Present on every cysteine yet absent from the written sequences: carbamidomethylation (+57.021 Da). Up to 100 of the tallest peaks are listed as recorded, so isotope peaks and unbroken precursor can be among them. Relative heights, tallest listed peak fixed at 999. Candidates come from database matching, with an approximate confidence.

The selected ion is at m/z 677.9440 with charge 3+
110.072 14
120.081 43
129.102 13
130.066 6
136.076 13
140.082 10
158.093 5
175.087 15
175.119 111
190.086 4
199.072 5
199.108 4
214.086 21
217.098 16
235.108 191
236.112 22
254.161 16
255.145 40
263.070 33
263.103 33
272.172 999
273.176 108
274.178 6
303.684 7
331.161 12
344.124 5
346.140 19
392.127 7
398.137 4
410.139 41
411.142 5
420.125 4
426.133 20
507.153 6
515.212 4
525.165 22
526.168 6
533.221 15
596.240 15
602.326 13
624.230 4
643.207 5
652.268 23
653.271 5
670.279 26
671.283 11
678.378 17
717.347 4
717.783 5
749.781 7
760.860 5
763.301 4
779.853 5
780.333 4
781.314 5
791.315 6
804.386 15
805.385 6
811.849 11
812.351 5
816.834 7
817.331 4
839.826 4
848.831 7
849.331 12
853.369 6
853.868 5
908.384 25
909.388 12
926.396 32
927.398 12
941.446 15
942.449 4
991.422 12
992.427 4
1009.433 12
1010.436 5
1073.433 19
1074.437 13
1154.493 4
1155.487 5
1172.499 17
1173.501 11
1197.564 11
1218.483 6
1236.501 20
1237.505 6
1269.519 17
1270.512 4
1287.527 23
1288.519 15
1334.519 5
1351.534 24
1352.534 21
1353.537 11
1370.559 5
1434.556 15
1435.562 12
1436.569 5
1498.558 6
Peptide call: DFM(ox)DYM(ox)GAQHSDSKDPR, 99%
PTMs: oxidation on M3 and oxidation on M6; Monoisotopic mass: 2030.8098 Da; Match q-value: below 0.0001; Protein: Ribosomal oxygenase 1 (RIOX1, Q9H6W3); Location: 457-473; Protein's organism: Homo sapiens; Order not shown by the fragments: D1-F2, Y5-M6, G7-Q9, S13-D15
Peaks accounted for: 272.172 y2 | 235.108 a2 | 175.119 y1 | 273.176 y2 isotope | 120.081 immonium F | 410.139 b3 | 255.145 y2-NH3 | 263.070 internal M(ox)D | 263.103 b2 | 525.165 b4 | 236.112 a2 isotope | 426.133 internal M(ox)DY | 346.140 b3-CH4SO | 254.161 y2-H2O | 804.386 y7 | 941.446 y8 | 110.072 immonium H | 602.326 y5 | 136.076 immonium Y | 331.161 internal DSK | 1197.564 y11 | 811.849 y14++ | 392.127 b3-H2O | 274.178 y2 2nd isotope | 507.153 b4-H2O | 526.168 b4 isotope | 805.385 y7 isotope | 812.351 y14++ isotope | 158.093 y1-NH3 | 779.853 y14-CH4SO++ | 411.142 b3 isotope | 624.230 b5-CH4SO | 942.449 y8 isotope | 717.347 y6

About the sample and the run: Conditions of this sample: material: SDS-PAGE gel band of immunoprecipitate; treatment: immunoprecipitation with monoclonal antibody; extract: antibody pull-down, in-gel digest. Proteins were digested with trypsin. MS/MS fragmentation: HCD.